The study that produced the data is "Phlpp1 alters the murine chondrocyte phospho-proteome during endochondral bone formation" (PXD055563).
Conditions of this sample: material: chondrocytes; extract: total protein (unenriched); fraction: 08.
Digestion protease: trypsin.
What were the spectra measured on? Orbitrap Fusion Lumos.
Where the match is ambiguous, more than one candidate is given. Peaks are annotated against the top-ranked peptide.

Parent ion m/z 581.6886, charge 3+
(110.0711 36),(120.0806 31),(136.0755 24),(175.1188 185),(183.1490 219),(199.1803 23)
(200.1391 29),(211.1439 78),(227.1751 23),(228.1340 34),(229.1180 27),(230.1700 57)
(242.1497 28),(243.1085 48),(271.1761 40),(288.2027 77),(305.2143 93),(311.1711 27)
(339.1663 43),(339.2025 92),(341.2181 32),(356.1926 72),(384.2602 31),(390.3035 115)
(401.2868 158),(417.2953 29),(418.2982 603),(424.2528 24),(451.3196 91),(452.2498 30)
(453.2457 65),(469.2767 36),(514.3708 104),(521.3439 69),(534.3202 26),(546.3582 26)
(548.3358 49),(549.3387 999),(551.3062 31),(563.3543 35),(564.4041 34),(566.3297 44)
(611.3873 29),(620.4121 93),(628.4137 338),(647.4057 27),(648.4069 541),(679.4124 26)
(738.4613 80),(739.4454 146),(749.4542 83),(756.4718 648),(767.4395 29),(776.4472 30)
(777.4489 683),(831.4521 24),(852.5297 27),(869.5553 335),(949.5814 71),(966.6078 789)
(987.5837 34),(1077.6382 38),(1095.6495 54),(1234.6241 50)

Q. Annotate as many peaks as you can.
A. y1+ +R 175.12; y2+ +I 288.20; y3+ +L 401.29; y4+ +I 514.37; y5+ +N 628.41; y6+ +Q 756.47; y7+ +L 869.56; y8+ +P 966.61; y9+ +E 1095.65; b1+ +(tmtpro)-L 418.30; b2+ +M 549.34; b3+ +V 648.41; b4+ +E 777.45; b6+ +PL 987.58; y2-NH3+ 271.18; y3-NH3+ 384.26; y5-NH3+ 611.39; y6-NH3+ 739.45; y7-NH3+ 852.53; y8-NH3+ 949.58; y9-H2O+ 1077.64; a1+ 390.30; a2+ 521.34; a3+ 620.41; a4+ 749.45; internal PL-CO 183.15; internal IL-CO 199.18; internal NI-CO 200.14; internal PL 211.14; internal IL 227.18; internal NI 228.13; internal VE 229.12; internal LQ 242.15; internal QN 243.11; internal PLQ 339.20; internal NIL 341.22; internal LQN 356.19; internal PLQN 453.25; internal LQNI 469.28; internal PLQNI 566.33; internal PLQNIL 679.41; cleaved tag 305.21

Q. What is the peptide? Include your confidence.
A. (tmtpro)-LMVEPLQNILIR
Reliability: 0.99

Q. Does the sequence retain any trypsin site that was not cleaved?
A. None were missed.

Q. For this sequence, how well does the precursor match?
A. Calculated m/z: 581.6889; error: -0.5 ppm.